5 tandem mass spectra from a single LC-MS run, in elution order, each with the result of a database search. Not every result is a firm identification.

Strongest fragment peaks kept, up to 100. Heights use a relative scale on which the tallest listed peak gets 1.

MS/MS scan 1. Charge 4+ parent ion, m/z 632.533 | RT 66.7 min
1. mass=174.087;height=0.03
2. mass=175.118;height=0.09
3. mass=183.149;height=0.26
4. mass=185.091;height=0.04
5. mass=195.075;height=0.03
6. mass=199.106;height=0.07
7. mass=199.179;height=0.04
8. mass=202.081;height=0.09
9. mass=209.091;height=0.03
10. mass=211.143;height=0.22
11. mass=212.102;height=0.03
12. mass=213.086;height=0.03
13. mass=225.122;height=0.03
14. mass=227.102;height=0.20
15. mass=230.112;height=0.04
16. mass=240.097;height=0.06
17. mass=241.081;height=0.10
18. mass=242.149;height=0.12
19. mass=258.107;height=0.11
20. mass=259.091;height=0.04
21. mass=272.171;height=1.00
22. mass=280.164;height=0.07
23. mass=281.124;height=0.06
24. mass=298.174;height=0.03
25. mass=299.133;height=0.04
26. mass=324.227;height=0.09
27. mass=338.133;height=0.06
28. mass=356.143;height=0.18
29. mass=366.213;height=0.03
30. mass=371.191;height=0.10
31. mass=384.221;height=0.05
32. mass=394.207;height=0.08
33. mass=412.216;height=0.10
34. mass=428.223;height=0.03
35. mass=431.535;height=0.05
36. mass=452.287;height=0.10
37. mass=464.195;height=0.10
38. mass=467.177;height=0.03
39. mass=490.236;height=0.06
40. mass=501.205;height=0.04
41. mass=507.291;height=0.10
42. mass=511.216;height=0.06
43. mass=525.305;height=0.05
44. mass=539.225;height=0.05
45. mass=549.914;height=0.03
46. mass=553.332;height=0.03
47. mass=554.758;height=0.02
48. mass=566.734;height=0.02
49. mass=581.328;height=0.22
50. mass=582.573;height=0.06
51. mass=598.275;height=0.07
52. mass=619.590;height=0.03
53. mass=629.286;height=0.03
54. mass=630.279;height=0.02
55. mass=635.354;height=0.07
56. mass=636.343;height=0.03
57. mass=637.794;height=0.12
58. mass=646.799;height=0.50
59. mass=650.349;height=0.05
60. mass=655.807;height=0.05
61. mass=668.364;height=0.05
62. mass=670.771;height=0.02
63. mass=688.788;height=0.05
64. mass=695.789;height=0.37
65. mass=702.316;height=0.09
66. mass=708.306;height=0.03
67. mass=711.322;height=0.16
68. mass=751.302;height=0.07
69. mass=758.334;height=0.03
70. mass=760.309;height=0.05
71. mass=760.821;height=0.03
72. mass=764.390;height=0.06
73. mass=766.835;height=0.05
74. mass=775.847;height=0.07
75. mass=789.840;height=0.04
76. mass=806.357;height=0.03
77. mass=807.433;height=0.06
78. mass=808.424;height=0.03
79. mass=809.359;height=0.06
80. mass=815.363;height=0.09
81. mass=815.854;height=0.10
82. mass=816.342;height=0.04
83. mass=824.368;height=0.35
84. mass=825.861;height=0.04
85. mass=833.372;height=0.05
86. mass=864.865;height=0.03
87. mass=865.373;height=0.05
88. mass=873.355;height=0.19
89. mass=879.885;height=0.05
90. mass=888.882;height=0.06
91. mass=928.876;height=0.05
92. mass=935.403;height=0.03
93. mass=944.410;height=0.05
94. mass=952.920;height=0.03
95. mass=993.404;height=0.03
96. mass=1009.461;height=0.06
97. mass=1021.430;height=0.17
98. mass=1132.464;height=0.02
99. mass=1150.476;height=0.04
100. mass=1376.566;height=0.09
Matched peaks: 174.087 a(3) | 175.118 y(1) | 183.149 int(PI-28) | 185.091 int(SP) | 199.106 int(EP-28) | 202.081 b(3) | 209.091 int(EP-18) | 211.143 int(PI) | 227.102 int(EP) | 230.112 int(QE-28) | 240.097 int(QE-18) | 241.081 int(EE-18) | 242.149 int(IQ) | 258.107 int(QE) | 259.091 int(EE) | 272.171 y(2) | 280.164 int(SPI-18) | 281.124 b(4)-18 | 298.174 int(SPI) | 299.133 b(4) | 324.227 int(PII) | 338.133 int(EPE-18) | 356.143 int(EPE) | 371.191 int(IQE) | 384.221 a(5) | 394.207 b(5)-18 | 412.216 b(5) | 428.223 y(4)-98 | 452.287 int(PIIQ) | 464.195 y(11)^3 | 490.236 y(8)-98^2 | 507.291 b(6)-18 | 525.305 b(6) | 539.225 y(8)^2 | 554.758 y(9)-98^2 | 581.328 int(PIIQE) | 582.573 y(14)^3 | 598.275 y(10)-98^2 | 635.354 b(7)-18 | 646.799 y(11)-98^2 | 695.789 y(11)^2 | 711.322 y(12)-98^2 | 751.302 y(12)-18^2 | 760.309 y(12)^2 | 764.390 b(8)-18 | 775.847 y(13)-98^2 | 824.368 y(14)-98^2 | 873.355 y(14)^2 | 888.882 y(15)-98^2 | 928.876 y(15)-18^2 | 952.920 y(16)-98^2 | 1009.461 y(17)-98^2
Candidate: GGSPIIQEPEEPSEHREESS[Phospho]PR (confidence 0.85); GGSPIIQEPEEPSEHREES[Phospho]SPR (confidence 0.15)
The site of the modification is ambiguous.

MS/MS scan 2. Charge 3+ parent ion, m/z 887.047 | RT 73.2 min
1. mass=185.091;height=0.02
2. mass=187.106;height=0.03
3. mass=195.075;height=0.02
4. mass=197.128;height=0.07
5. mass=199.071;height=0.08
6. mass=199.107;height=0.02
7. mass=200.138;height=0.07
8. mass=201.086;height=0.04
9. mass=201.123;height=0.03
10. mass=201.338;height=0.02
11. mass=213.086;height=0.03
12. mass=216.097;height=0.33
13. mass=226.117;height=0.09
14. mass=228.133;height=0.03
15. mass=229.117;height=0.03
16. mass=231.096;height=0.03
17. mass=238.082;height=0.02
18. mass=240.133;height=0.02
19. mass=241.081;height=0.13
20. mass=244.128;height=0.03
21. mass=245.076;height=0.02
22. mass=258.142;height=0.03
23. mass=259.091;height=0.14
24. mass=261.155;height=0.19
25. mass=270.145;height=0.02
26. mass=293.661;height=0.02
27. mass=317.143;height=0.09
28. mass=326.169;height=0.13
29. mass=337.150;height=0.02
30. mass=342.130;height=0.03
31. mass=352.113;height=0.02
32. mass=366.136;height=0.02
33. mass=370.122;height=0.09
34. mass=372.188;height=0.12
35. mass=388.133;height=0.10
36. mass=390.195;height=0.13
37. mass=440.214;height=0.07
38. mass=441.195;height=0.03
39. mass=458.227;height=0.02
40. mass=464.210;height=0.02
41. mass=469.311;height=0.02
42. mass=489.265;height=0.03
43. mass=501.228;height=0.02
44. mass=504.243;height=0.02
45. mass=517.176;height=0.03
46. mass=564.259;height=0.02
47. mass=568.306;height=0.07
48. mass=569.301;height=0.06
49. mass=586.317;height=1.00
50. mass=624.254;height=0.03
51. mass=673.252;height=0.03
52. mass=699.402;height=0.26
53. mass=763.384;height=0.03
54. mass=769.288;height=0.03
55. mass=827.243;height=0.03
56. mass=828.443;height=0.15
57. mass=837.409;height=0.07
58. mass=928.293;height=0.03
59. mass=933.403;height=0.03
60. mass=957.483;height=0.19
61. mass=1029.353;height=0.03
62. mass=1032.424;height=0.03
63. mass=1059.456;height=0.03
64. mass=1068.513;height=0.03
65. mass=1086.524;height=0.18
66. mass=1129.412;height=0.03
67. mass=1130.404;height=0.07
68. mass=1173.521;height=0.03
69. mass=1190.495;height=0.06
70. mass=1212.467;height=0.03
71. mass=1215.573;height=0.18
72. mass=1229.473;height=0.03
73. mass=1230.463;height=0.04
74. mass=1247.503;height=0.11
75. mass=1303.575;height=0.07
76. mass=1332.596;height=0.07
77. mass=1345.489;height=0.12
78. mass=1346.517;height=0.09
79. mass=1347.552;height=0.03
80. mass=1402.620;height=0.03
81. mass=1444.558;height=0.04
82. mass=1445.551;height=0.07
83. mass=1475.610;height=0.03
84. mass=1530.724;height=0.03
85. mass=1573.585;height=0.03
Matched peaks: 197.128 int(PV) | 199.071 b(2)-17 | 201.123 int(VE-28) | 216.097 b(2) | 229.117 int(VE) | 231.096 int(EE-28) | 241.081 int(EE-18) | 244.128 y(2)-17 | 259.091 int(EE) | 261.155 y(2) | 293.661 y(5)^2 | 317.143 b(3) | 326.169 int(PVE) | 370.122 int(EEE-18) | 372.188 y(3)-18 | 388.133 int(EEE) | 390.195 y(3) | 440.214 int(PVEN) | 489.265 y(4) | 501.228 b(5)-98 | 517.176 int(EEEE) | 568.306 y(5)-18 | 569.301 y(5)-17 | 586.317 y(5) | 624.254 b(12)-98^2 | 673.252 b(12)^2 | 699.402 y(6) | 828.443 y(7) | 957.483 y(8) | 1068.513 y(9)-18 | 1086.524 y(9) | 1129.412 b(10) | 1173.521 y(21)-98^2 | 1212.467 b(11)-18 | 1215.573 y(10) | 1230.463 b(11) | 1247.503 b(12)-98 | 1345.489 b(12) | 1444.558 b(13) | 1475.610 b(14)-98 | 1530.724 y(13) | 1573.585 b(14)
Candidate: SQTT[Phospho]TGRDSDTDVEEEELPVENK (confidence 0.40); SQTTT[Phospho]GRDSDTDVEEEELPVENK (confidence 0.30); SQTTTGRDS[Phospho]DTDVEEEELPVENK (confidence 0.25)
The site of the modification is ambiguous.

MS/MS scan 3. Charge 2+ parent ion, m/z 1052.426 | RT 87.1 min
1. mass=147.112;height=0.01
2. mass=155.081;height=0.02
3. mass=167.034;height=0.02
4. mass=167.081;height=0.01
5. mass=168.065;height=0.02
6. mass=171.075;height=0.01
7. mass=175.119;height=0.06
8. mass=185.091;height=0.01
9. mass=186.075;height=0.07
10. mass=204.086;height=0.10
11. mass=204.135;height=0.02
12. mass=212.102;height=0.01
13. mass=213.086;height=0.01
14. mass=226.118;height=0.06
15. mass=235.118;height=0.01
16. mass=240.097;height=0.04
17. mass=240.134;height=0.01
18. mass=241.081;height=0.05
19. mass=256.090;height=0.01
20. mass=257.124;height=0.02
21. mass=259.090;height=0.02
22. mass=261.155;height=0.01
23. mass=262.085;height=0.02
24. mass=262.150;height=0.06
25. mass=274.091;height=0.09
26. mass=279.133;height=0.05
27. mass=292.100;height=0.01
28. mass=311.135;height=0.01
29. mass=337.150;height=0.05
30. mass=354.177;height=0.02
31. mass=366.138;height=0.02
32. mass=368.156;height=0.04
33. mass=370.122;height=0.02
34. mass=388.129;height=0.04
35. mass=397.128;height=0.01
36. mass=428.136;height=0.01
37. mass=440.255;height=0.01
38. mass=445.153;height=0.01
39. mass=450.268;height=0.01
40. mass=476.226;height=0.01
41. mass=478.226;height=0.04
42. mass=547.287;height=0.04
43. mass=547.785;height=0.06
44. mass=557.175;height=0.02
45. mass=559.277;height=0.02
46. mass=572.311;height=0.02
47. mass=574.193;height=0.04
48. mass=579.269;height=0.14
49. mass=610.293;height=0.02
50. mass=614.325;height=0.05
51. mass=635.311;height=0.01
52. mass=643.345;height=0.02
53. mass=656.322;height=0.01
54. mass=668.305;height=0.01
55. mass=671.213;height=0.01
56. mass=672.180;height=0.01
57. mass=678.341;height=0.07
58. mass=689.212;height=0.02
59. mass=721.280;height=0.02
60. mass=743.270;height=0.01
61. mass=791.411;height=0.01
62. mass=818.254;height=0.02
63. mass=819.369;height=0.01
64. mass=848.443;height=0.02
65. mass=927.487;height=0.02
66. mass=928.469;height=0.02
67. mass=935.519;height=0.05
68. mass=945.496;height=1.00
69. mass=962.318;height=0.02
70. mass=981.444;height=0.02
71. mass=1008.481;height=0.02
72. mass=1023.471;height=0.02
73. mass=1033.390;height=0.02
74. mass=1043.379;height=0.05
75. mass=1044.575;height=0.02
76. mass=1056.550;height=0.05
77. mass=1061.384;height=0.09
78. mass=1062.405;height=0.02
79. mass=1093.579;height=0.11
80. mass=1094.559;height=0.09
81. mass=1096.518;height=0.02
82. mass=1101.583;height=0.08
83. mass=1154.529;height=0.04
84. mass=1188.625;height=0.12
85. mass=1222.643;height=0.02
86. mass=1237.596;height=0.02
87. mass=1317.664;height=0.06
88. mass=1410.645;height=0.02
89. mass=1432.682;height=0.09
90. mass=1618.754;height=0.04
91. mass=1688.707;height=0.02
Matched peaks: 155.081 int(PG) | 175.119 y(1) | 262.085 b(2) | 262.150 y(2) | 388.129 b(4)-98 | 445.153 b(5)-98 | 478.226 y(4) | 574.193 b(6)-98 | 579.269 y(5) | 672.180 b(6) | 678.341 y(6) | 689.212 b(7)-98 | 791.411 y(7) | 818.254 b(8)-98 | 848.443 y(8) | 927.487 y(9)-18 | 928.469 y(9)-17 | 945.496 y(9) | 962.318 b(10)-98 | 1044.575 y(10) | 1061.384 b(11)-98 | 1101.583 y(11) | 1188.625 y(12) | 1317.664 y(13) | 1432.682 y(14) | 1618.754 y(16)
Candidate: C[Carbamidomethyl]TGS[Phospho]GEDESGVPGLVTSESR (confidence 0.95)

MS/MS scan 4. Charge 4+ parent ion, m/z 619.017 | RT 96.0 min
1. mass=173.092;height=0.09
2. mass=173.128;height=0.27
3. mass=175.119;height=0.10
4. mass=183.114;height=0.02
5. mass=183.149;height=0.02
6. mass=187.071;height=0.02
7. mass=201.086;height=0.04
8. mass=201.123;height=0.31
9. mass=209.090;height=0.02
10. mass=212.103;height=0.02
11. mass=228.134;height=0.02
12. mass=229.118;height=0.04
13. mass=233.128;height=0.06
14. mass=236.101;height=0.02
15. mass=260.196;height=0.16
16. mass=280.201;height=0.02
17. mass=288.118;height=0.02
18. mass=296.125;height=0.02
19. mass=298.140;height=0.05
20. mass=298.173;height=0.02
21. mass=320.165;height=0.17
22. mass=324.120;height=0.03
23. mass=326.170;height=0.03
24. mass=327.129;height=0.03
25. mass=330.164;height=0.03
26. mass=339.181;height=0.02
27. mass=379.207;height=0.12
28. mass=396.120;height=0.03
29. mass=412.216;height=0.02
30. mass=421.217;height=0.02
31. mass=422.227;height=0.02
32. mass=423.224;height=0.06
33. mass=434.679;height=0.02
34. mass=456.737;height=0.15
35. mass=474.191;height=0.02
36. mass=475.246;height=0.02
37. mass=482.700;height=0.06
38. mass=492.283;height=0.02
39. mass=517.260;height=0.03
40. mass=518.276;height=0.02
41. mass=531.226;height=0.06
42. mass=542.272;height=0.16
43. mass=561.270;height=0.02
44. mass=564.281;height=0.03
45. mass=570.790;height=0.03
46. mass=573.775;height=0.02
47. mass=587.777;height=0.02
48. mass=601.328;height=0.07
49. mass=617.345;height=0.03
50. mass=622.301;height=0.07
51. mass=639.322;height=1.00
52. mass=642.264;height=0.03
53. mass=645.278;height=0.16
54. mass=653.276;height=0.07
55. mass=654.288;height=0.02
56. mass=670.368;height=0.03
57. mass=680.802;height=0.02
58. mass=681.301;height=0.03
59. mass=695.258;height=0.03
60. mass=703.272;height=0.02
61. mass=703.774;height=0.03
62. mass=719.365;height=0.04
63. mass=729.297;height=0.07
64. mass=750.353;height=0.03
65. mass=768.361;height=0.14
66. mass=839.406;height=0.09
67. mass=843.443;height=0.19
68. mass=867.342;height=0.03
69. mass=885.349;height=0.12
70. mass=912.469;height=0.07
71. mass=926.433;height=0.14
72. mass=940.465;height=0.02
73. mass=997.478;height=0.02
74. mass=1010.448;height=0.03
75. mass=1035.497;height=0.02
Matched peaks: 173.092 b(2) | 175.119 y(1) | 187.071 int(DA) | 201.086 int(AE) | 201.123 int(ID-28) | 229.118 int(ID) | 288.118 int(SAE) | 298.140 int(AEP) | 320.165 y(5)^2 | 326.170 int(PID) | 379.207 y(3) | 423.224 int(PPID) | 542.272 y(4) | 622.301 y(5)-17 | 639.322 y(5) | 642.264 b(6) | 654.288 b(13)-98^2 | 703.272 b(13)^2 | 703.774 b(13)^2 isotope | 729.297 b(7) | 750.353 y(6)-18 | 768.361 y(6) | 839.406 y(7) | 885.349 b(9)-98 | 926.433 y(8) | 997.478 y(9)
Candidate: TAAC[Carbamidomethyl]HTSSS[Phospho]PPIDAASAEPYGFR (confidence 0.75); TAAC[Carbamidomethyl]HTSS[Phospho]SPPIDAASAEPYGFR (confidence 0.20)
The site of the modification is ambiguous.

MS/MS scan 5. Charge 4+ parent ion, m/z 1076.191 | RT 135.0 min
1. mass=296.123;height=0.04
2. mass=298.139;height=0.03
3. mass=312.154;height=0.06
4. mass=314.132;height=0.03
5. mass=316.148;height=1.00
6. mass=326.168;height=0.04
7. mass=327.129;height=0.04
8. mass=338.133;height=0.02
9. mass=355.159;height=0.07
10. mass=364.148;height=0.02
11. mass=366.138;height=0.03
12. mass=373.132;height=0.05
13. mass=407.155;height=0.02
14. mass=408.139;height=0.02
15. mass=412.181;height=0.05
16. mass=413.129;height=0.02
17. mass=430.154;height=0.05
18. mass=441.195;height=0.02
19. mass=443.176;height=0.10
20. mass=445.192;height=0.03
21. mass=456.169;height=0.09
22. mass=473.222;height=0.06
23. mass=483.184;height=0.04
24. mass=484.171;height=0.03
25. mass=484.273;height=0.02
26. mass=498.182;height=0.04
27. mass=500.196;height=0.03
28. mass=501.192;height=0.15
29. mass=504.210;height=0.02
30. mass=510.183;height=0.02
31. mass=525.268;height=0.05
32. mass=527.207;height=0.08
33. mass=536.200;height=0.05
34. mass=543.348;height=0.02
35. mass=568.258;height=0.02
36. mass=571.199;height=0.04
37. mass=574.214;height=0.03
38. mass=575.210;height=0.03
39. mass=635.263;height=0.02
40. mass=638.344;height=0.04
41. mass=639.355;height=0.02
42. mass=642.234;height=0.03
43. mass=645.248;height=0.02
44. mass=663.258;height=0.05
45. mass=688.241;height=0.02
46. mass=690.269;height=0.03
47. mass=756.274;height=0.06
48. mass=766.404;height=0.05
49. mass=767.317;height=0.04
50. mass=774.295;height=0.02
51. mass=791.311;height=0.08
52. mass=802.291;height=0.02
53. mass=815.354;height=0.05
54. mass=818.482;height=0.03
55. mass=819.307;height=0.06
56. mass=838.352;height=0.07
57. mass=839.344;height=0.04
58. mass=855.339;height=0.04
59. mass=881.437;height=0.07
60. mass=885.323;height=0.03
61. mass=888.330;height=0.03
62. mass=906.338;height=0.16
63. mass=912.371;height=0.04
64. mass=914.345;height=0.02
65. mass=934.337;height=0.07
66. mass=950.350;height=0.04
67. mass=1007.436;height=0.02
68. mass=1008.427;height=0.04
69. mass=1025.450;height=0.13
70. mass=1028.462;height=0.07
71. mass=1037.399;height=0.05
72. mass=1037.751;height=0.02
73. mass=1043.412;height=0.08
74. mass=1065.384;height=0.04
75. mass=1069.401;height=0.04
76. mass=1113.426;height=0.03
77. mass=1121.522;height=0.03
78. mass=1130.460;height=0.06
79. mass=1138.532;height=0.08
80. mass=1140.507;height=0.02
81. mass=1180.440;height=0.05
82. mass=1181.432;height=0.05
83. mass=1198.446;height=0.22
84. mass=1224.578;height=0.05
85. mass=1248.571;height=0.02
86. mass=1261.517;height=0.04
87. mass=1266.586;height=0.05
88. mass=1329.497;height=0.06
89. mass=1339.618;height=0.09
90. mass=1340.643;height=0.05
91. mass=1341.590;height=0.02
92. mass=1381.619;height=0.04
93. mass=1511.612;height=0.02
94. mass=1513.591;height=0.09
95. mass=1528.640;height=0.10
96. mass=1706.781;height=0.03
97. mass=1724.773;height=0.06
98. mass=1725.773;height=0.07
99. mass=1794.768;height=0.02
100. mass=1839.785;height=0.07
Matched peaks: 296.123 int(PSE-18) | 298.139 y(3)-18 | 312.154 int(PVD) | 314.132 int(PSE) | 316.148 y(3) | 327.129 int(PDN) | 355.159 int(PQE) | 364.148 int(EAY) | 373.132 b(3) | 407.155 int(YQD) | 408.139 int(DYE) | 412.181 int(PQEG) | 413.129 b(4)-17 | 430.154 b(4) | 443.176 int(PSEE) | 445.192 y(4) | 456.169 int(PDNE) | 483.184 b(5)-18 | 484.171 b(5)-17 | 500.196 int(PSEEG) | 501.192 b(5) | 504.210 int(LQDM[Oxidation]) | 527.207 int(PDNEA) | 638.344 int(PQEGIL) | 663.258 int(PSEEGY) | 690.269 int(PDNEAY) | 855.339 b(8) | 912.371 b(9) | 1007.436 b(10)-18 | 1008.427 b(10)-17 | 1025.450 b(10) | 1121.522 b(11)-17 | 1138.532 b(11) | 1248.571 b(12)-18 | 1266.586 b(12) | 1329.497 y(11) | 1381.619 b(13) | 1511.612 b(14)-17 | 1513.591 y(13) | 1528.640 b(14) | 1706.781 b(16)-18 | 1724.773 b(16) | 1725.773 b(16) isotope | 1839.785 b(17)
Candidate: NEEGAPQEGILQDM[Oxidation]PVDPDNEAYEMPSEEGYQDYEPEA (confidence 0.90)

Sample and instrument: Species in the dataset: Macaca mulatta and Rattus norvegicus. Sample details: material: dorsolateral prefrontal cortex; time: 19.5 years of age; age group: aged, low tau phosphorylation; extract: heat-stable fraction, TiO2 phosphopeptide enrichment. Enzymatic digestion was performed using trypsin. Acquisition was done on Q Exactive.